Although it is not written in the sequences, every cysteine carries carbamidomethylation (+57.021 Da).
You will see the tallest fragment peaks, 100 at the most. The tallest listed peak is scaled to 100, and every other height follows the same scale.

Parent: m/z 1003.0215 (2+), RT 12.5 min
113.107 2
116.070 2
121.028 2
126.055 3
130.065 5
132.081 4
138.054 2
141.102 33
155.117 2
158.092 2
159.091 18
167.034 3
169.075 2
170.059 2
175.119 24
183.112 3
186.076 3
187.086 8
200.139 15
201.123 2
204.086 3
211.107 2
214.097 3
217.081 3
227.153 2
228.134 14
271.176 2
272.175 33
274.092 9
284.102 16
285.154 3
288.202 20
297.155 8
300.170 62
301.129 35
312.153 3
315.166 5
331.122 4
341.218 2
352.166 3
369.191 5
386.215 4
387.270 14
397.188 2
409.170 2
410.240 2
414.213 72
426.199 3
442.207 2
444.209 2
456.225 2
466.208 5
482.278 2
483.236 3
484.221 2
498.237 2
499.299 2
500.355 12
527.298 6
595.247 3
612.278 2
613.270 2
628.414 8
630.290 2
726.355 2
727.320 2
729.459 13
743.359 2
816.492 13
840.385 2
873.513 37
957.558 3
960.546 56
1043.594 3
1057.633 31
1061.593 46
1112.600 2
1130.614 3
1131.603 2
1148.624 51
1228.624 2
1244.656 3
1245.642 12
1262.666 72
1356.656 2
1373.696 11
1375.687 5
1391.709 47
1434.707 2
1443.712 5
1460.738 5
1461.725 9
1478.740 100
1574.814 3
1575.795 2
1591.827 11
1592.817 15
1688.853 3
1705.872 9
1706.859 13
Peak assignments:
158.09  y(1)-NH3
159.09  immonium W
175.12  y(1)
183.11  int(LS-H2O)
200.14  int(NL-CO)
201.12  int(LS)
217.08  int(SE)
228.13  int(NL)
271.18  y(2)-NH3
272.18  a(2)
288.20  y(2)
297.16  int(NLS-H2O)
300.17  b(2)
301.13  int(WN)
315.17  int(NLS)
331.12  int(SEN)
341.22  int(QLV)
386.22  a(3)
387.27  y(3)
397.19  b(3)-NH3
414.21  b(3)
444.21  int(NLSE)
499.30  a(4)
500.36  y(4)
527.30  b(4)
628.41  y(5)
729.46  y(6)
816.49  y(7)
840.39  b(7)-NH3
873.51  y(8)
960.55  y(9)
1061.59  y(10)
1130.61  y(11)-H2O
1131.60  y(11)-NH3
1148.62  y(11)
1244.66  y(12)-H2O
1245.64  y(12)-NH3
1262.67  y(12)
1373.70  y(13)-H2O
1391.71  y(13)
1460.74  y(14)-H2O
1461.73  y(14)-NH3
1478.74  y(14)
1591.83  y(15)
1592.82  y(15) iso1
1688.85  y(16)-NH3
1705.87  y(16)
Rank 1: IWNLSENSTSGSTQLVLR (99%)
Modifications: none
Precursor mass error: +0.4 ppm
Share of listed intensity explained: 79%
Cleavages seen: 16 of 17
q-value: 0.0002
Measured neutral mass: 2004.028 Da
Order not shown by the fragments: I1-W2

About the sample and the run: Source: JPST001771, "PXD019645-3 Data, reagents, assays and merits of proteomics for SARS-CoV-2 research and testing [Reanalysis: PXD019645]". Conditions of this sample: material: cells. The digesting enzyme was trypsin. These spectra were measured on Orbitrap Fusion Lumos.